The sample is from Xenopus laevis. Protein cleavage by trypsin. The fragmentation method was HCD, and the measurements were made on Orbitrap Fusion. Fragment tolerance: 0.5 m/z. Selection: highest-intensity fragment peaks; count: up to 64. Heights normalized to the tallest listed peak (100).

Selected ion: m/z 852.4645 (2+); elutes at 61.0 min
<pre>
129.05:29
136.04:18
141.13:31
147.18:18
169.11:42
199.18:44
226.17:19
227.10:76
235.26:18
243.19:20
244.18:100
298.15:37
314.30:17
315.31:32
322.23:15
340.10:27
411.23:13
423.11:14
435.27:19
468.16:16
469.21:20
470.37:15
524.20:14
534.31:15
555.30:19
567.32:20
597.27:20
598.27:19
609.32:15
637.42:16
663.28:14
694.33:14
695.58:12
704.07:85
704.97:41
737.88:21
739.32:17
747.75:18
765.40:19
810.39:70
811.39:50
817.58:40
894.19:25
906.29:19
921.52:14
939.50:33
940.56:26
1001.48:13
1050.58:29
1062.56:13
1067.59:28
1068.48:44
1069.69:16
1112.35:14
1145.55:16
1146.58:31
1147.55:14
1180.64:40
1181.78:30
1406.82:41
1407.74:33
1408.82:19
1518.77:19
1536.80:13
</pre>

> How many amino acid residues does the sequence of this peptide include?
Its length is 16 residues.

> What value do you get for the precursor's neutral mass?
1702.914 Da, from (m/z − 1.00728) × 2.

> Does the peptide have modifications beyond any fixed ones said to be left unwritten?
None to report.

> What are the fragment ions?
147.18 (y(1)) | 244.18 (y(2)) | 315.31 (y(3)) | 810.39 (y(8)) | 939.50 (y(9)) | 1067.59 (y(10)) | 534.31 (y(10)^2) | 1180.64 (y(11)) | 1406.82 (y(13)) | 704.07 (y(13)^2) | 169.11 (b(2)) | 298.15 (b(3)) | 524.20 (b(5)) | 637.42 (b(6)) | 765.40 (b(7)) | 129.05 (y(1)-H2O) | 226.17 (y(2)-H2O) | 227.10 (y(2)-NH3) | 597.27 (y(6)-NH3) | 921.52 (y(9)-H2O) | 1050.58 (y(10)-NH3) | 1518.77 (y(14)-NH3) | 141.13 (a(2)) | 609.32 (a(6)) | 1062.56 (a(10)) | 1181.78 (y(11) iso1) | 1407.74 (y(13) iso1)

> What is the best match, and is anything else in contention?
APEPEIQEPVLSVAPK
Assignment confidence: 0.99

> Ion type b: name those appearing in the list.
b2, b3, b5, b6 and b7.

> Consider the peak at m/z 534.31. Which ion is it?
m/z 534.31, ion y(10)^2, the last 10 residues (QEPVLSVAPK), charge 2+.